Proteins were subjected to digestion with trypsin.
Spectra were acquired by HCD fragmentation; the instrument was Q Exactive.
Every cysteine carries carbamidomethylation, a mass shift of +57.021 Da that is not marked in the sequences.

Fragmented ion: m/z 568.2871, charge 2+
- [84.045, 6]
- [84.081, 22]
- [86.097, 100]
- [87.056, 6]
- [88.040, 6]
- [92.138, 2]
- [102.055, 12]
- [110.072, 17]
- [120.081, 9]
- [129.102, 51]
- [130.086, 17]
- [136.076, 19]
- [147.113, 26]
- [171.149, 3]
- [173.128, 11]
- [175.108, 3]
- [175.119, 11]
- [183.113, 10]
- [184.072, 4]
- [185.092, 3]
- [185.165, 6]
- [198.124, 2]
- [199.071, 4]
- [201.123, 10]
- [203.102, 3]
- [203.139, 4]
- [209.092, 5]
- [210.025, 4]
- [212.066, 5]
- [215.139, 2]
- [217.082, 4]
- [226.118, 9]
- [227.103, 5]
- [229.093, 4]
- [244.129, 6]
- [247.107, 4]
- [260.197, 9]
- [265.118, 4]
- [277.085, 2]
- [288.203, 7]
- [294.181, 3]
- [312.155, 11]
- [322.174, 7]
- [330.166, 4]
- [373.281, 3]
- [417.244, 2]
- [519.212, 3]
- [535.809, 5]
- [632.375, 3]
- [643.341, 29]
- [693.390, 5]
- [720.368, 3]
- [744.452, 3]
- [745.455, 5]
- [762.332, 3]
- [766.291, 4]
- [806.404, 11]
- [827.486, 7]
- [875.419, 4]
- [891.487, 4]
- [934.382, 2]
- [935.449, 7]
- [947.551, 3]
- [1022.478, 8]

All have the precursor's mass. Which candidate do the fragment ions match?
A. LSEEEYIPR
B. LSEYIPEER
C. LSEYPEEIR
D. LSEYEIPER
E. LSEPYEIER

Choice C, LSEYPEEIR.

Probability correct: 99%
Ions assigned: {"84.05": "immonium E-H2O", "86.10": "immonium L/I", "102.06": "immonium E", "136.08": "immonium Y", "173.13": "a2", "175.12": "y1", "183.11": "b2-H2O", "199.07": "int. SE-H2O", "201.12": "b2", "209.09": "int. PE-H2O", "217.08": "int. SE", "227.10": "int. PE", "288.20": "y2", "312.16": "b3-H2O", "322.17": "y5 2+", "330.17": "b3", "417.24": "y3", "519.21": "int. EYPE", "643.34": "y5", "806.40": "y6", "935.45": "y7", "1022.48": "y8"}